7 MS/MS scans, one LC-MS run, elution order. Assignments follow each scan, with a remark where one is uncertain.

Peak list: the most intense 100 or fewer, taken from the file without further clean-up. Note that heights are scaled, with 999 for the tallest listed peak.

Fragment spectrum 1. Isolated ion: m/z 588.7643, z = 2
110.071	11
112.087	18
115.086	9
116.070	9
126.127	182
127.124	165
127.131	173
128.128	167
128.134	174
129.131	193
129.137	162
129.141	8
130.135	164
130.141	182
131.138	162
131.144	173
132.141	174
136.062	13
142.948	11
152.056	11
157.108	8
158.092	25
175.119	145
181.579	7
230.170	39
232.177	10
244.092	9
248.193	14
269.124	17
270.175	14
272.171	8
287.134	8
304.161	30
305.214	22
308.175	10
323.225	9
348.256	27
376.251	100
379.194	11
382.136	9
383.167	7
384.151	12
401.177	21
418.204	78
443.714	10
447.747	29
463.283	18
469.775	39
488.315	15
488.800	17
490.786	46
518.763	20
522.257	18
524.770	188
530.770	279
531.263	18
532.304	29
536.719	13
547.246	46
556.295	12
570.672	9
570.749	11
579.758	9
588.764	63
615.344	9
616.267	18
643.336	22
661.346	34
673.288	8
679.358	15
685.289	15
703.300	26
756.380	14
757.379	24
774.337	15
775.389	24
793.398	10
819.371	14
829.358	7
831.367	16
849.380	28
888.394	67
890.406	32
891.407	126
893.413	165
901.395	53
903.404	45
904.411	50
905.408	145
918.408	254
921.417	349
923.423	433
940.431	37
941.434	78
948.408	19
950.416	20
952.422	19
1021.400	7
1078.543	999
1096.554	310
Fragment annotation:
ion	m/z
y1	175.119
y2	304.161
y3	418.204
y4	547.246
b1	376.251
b2	463.283
y1-18	157.108
y1-17	158.092
y2-17	287.134
y3-17	401.177
y5-98	616.267
y6-98	703.300
b3-98	532.304
b4-98	661.346
b5-98	775.389
a1	348.256
parent-18^2+	579.758
parent^2+	588.764
immonium R-17	112.087
cleaved tag	305.214
tag reporter	126.127
tag reporter	127.124
tag reporter	127.131
tag reporter	128.128
tag reporter	128.134
tag reporter	129.131
tag reporter	129.137
tag reporter	129.141
tag reporter	130.135
tag reporter	130.141
tag reporter	131.138
tag reporter	131.144
tag reporter	132.141
Rank 1: [+304.2071]-ASS[+79.9663]ENER, 90%
Mods: a TMTpro tag on the N-terminus and phosphorylation on S3 | Precursor error: -0.3 ppm | Measured neutral mass: 1175.514 Da

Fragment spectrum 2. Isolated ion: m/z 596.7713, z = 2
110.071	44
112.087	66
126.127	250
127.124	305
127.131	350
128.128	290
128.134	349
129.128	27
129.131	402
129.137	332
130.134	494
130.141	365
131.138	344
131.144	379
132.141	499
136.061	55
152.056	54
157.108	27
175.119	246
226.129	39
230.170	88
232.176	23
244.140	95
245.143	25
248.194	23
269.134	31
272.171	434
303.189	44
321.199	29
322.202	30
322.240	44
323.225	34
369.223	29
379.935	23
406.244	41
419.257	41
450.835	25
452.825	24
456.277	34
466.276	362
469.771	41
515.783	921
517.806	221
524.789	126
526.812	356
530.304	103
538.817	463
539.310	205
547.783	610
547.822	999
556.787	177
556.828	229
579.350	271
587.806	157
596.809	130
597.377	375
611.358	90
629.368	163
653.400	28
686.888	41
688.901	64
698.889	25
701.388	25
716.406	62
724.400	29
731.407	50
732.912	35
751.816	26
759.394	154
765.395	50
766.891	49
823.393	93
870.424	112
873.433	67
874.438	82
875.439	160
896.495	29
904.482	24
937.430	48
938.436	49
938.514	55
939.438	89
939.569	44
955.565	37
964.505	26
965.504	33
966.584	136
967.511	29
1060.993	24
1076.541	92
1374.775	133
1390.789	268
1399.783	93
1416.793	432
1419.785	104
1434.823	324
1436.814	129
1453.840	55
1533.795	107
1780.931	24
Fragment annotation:
ion	m/z
y1	175.119
y2	272.171
b1	419.257
y1-18	157.108
b5-98	823.393
a3	579.350
parent-98^2+	547.783
immonium R-17	112.087
tag reporter	126.127
tag reporter	127.124
tag reporter	127.131
tag reporter	128.128
tag reporter	128.134
tag reporter	129.128
tag reporter	129.131
tag reporter	129.137
tag reporter	130.134
tag reporter	130.141
tag reporter	131.138
tag reporter	131.144
tag reporter	132.141
Rank 1: [+304.2071]-NTSM[+15.9949]S[+79.9663]PR, 80% or [+304.2071]-NT[+79.9663]SM[+15.9949]SPR, 5% or [+304.2071]-NTS[+79.9663]M[+15.9949]SPR, 5%
Measured neutral mass: 1191.528 Da

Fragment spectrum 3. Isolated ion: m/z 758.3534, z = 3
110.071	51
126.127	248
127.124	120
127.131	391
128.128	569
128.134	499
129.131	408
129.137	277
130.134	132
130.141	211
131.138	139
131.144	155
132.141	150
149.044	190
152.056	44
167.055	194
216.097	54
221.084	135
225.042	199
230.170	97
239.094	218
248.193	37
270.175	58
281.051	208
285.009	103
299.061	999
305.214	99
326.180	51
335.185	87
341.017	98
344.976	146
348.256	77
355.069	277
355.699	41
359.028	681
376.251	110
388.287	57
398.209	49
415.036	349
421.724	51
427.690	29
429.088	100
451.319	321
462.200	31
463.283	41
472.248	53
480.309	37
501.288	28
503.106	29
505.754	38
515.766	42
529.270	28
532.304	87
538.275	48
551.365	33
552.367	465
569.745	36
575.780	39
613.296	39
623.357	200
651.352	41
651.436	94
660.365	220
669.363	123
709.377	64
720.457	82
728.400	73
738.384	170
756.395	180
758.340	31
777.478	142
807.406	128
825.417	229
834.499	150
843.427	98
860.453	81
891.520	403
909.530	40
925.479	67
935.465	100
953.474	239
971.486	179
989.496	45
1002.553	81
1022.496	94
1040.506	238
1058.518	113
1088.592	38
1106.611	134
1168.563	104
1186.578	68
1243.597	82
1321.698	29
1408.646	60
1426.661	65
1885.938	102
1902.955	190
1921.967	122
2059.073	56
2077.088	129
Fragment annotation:
ion	m/z
y1	451.319
y2	552.367
y3	651.436
y7	989.496
b1	376.251
b2	463.283
b5^2+	427.690
y4-98	720.457
y5-98	777.478
y6-98	834.499
y7-98	891.520
y9-98	1106.611
y11-98	1321.698
b3-98	532.304
b4-98	669.363
b4-98^2+	335.185
b5-98	756.395
b6-98	843.427
b6-18^2+	462.200
b7-98	971.486
b8-98	1058.518
b8-18^2+	569.745
b9-98	1186.578
b10-98	1243.597
a1	348.256
immonium H	110.071
cleaved tag	305.214
tag reporter	126.127
tag reporter	127.124
tag reporter	127.131
tag reporter	128.128
tag reporter	128.134
tag reporter	129.131
tag reporter	129.137
tag reporter	130.134
tag reporter	130.141
tag reporter	131.138
tag reporter	131.144
tag reporter	132.141
Rank 1: [+304.2071]-ASS[+79.9663]HSSQSQGGGS[+79.9663]VTK[+304.2071], 95%
Mods: a TMTpro tag on the N-terminus, phosphorylation on S3, phosphorylation on S13 and a TMTpro tag on K16 | Precursor error: +0.0 ppm | Measured neutral mass: 2272.038 Da

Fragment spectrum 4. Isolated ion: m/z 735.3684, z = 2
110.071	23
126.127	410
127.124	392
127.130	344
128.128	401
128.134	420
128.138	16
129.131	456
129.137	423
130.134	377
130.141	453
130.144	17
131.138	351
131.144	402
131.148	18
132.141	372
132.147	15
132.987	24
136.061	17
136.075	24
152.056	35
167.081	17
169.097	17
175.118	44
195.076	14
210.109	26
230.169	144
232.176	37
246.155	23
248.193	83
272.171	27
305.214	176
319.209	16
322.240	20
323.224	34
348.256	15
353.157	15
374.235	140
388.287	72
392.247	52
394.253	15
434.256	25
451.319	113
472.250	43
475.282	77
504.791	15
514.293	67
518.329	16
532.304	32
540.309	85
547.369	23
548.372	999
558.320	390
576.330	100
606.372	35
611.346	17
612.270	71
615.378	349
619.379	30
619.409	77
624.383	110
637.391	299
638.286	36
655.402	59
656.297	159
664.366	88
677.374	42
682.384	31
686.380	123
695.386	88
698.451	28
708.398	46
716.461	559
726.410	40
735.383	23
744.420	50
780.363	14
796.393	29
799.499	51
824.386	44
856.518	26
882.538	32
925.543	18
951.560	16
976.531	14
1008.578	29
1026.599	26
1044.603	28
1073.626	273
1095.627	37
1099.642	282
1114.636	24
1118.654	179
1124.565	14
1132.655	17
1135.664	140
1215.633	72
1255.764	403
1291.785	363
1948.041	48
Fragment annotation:
ion	m/z
y1	451.319
y2	548.372
y3	619.409
y4	716.461
b1	392.247
y4-18	698.451
y5-98	799.499
b2-98	475.282
b3-98	656.297
b5-98	824.386
parent-98^2+	686.380
cleaved tag	305.214
tag reporter	126.127
tag reporter	127.124
tag reporter	127.130
tag reporter	128.128
tag reporter	128.134
tag reporter	128.138
tag reporter	129.131
tag reporter	129.137
tag reporter	130.134
tag reporter	130.141
tag reporter	130.144
tag reporter	131.138
tag reporter	131.144
tag reporter	131.148
tag reporter	132.141
tag reporter	132.147
Rank 1: [+304.2071]-ST[+79.9663]T[+79.9663]PAPK[+304.2071], 80% or [+304.2071]-S[+79.9663]TT[+79.9663]PAPK[+304.2071], 15%
Measured neutral mass: 1468.722 Da

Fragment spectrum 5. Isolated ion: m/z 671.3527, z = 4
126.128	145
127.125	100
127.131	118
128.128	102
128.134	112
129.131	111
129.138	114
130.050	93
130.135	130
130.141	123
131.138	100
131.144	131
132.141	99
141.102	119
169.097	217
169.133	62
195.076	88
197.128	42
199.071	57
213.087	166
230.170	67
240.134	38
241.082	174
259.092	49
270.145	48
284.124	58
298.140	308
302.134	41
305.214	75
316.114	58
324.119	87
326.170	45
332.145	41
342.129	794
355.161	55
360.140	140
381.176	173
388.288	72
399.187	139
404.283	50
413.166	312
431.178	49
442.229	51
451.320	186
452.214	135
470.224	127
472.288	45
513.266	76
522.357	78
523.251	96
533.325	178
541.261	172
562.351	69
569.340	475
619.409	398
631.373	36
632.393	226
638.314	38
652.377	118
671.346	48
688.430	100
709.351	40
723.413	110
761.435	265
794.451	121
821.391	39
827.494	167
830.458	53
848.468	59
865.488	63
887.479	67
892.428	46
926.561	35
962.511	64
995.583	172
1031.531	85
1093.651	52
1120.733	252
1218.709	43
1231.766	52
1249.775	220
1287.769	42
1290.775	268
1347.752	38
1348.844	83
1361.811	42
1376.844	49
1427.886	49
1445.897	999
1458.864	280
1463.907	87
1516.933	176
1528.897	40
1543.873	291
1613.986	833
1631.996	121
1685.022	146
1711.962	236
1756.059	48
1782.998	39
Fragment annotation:
ion	m/z
y1	451.320
y2	522.357
y3	619.409
y5	1218.709
y6	1347.752
y8	1543.873
y10	1711.962
y11	1782.998
b2	259.092
b3	360.140
b4	431.178
y4-98	688.430
y5-98	1120.733
y6-98	1249.775
y7-98	1348.844
y8-98	1445.897
y9-98	1516.933
y10-98	1613.986
y11-98	1685.022
y12-98	1756.059
b2-18	241.082
b3-18	342.129
b4-18	413.166
a3	332.145
AP-28 internal	141.102
AP internal	169.097
PV-28 internal	169.133
PV internal	197.128
APA internal	240.134
TAP internal	270.145
ETA-18 internal	284.124
PAE internal	298.140
ETA internal	302.134
PVE internal	326.170
ETAP internal	399.187
PAETA internal	470.224
PAETAA internal	541.261
EK[+304.2071] internal	562.351
PAPVEK[+304.2071] internal	926.561
cleaved tag	305.214
tag reporter	126.128
tag reporter	127.125
tag reporter	127.131
tag reporter	128.128
tag reporter	128.134
tag reporter	129.131
tag reporter	129.138
tag reporter	130.135
tag reporter	130.141
tag reporter	131.138
tag reporter	131.144
tag reporter	132.141
Rank 1: [+42.0106]-SETAPAETAAPAPVEK[+304.2071]S[+79.9663]PAK[+304.2071], 99%
Mods: acetylation on the N-terminus, a TMTpro tag on K16, phosphorylation on S17 and a TMTpro tag on K20 | Precursor error: +0.2 ppm | Measured neutral mass: 2681.382 Da

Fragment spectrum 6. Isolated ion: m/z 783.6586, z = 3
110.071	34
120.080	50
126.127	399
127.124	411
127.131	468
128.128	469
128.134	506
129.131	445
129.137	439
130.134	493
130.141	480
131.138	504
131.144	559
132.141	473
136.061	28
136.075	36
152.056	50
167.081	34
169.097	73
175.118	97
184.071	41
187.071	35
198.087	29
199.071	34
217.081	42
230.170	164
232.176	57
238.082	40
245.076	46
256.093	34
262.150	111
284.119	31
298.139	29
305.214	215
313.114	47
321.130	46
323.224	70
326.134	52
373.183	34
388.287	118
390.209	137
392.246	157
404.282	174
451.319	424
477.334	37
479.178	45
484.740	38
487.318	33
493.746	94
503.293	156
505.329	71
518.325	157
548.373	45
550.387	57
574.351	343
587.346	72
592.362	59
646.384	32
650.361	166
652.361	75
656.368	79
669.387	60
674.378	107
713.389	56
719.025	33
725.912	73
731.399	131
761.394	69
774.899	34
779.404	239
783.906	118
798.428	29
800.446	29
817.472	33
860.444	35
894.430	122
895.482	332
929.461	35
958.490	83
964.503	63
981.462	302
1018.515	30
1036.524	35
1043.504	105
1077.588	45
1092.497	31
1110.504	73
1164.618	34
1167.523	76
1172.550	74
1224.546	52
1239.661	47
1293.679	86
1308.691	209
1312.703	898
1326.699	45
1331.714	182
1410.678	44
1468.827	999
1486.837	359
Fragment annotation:
ion	m/z
y1	175.118
y2	262.150
y3	390.209
y4	503.293
y5	650.361
y6	779.404
y7	894.430
y8	981.462
y9	1110.504
y10	1167.523
y11	1224.546
b1	404.282
b2	518.325
y3-17	373.183
y6-18	761.394
y9-18	1092.497
b3-98	587.346
b4-98	674.378
b5-98	731.399
b6-98	860.444
SDEF internal	479.178
immonium F	120.080
cleaved tag	305.214
tag reporter	126.127
tag reporter	127.124
tag reporter	127.131
tag reporter	128.128
tag reporter	128.134
tag reporter	129.131
tag reporter	129.137
tag reporter	130.134
tag reporter	130.141
tag reporter	131.138
tag reporter	131.144
tag reporter	132.141
Rank 1: [+304.2071]-VNS[+79.9663]SGES[+79.9663]GGESDEFLQSR, 60% or [+304.2071]-VNSS[+79.9663]GES[+79.9663]GGESDEFLQSR, 35%
Measured neutral mass: 2347.954 Da

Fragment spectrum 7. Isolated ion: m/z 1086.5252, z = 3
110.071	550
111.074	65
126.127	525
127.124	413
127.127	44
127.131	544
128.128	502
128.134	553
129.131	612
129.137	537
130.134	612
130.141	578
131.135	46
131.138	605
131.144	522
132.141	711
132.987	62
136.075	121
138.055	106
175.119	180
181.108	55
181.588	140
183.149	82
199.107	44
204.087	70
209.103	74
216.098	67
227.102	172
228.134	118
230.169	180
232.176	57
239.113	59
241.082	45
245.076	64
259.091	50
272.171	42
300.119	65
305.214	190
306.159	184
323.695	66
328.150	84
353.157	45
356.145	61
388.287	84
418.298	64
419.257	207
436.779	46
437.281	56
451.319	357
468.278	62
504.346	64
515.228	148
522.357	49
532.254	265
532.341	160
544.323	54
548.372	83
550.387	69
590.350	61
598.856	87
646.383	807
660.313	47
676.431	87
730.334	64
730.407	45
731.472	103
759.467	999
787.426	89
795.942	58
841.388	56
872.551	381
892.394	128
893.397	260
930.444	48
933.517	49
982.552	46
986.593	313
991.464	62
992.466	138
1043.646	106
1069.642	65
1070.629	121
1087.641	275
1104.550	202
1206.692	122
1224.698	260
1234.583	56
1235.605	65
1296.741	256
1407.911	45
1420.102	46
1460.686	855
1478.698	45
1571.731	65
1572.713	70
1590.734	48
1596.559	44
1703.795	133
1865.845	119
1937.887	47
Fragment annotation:
ion	m/z
y1	175.119
y2	306.159
y4	532.254
y5	660.313
b1	419.257
b2	532.341
b3	646.383
b4	759.467
b5	872.551
b6	986.593
b8	1224.698
y4-17	515.228
y7-98	892.394
y8-98	991.464
y9-98	1104.550
b8-18	1206.692
a2	504.346
a4	731.472
HA-28 internal	181.108
PE-28 internal	199.107
HA internal	209.103
NT internal	216.098
PE internal	227.102
LN internal	228.134
TH internal	239.113
EE-18 internal	241.082
EE internal	259.091
NTH internal	353.157
PEE internal	356.145
immonium H	110.071
immonium Y	136.075
cleaved tag	305.214
tag reporter	126.127
tag reporter	127.124
tag reporter	127.127
tag reporter	127.131
tag reporter	128.128
tag reporter	128.134
tag reporter	129.131
tag reporter	129.137
tag reporter	130.134
tag reporter	130.141
tag reporter	131.135
tag reporter	131.138
tag reporter	131.144
tag reporter	132.141
immonium H M+1	111.074
Rank 1: [+304.2071]-NLNIINTHAYNQPEELVYS[+79.9663]QPEMR, 99%
Mods: a TMTpro tag on the N-terminus and phosphorylation on S19 | Precursor error: -0.3 ppm | Measured neutral mass: 3256.554 Da

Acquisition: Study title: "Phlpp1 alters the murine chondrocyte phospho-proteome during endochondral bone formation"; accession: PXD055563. Origin (species): Mus musculus. Conditions of this sample: material: chondrocytes; extract: phosphopeptide enriched (Fe-NTA); fraction: 12. Proteolytic enzyme: trypsin. Tandem mass spectra were obtained on Orbitrap Fusion Lumos.